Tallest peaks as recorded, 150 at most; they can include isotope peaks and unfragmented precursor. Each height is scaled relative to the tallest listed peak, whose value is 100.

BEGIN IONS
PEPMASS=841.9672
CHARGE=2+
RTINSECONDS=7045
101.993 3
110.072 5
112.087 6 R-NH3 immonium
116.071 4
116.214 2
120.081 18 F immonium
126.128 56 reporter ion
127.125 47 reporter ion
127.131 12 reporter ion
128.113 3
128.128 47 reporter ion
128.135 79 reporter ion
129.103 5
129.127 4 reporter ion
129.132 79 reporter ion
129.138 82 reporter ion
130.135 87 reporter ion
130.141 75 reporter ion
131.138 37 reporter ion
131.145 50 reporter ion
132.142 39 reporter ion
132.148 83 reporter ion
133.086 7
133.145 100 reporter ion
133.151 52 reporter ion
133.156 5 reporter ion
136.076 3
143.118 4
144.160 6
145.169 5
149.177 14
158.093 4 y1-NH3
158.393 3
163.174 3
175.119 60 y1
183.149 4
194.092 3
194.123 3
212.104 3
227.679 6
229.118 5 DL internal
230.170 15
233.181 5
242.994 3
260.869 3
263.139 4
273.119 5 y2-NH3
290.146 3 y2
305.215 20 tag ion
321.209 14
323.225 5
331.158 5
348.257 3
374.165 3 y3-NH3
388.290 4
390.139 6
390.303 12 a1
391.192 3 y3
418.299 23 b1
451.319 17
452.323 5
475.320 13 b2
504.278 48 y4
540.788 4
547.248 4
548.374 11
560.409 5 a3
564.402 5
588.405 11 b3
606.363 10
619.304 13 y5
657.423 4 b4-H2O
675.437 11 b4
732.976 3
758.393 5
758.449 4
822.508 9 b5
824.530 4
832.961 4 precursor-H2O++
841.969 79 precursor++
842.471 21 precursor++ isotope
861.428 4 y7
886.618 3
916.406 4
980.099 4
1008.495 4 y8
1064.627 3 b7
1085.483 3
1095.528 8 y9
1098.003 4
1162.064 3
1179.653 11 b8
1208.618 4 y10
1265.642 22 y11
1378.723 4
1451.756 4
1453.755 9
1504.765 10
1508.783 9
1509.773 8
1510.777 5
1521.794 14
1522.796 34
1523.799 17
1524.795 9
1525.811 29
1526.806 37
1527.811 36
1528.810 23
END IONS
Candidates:
- [TMTpro]-LGISFLEDLTDR (0.99)
Modifications: a TMTpro tag on the N-terminus; Explained intensity: 74%; Species: Homo sapiens; Precursor neutral mass: 1681.920 Da

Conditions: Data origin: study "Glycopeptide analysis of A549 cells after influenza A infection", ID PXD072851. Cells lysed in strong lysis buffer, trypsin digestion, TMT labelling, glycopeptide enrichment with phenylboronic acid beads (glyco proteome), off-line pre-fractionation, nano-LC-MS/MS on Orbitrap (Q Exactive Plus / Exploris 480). Protein cleavage by trypsin. Precursor fragmentation: HCD.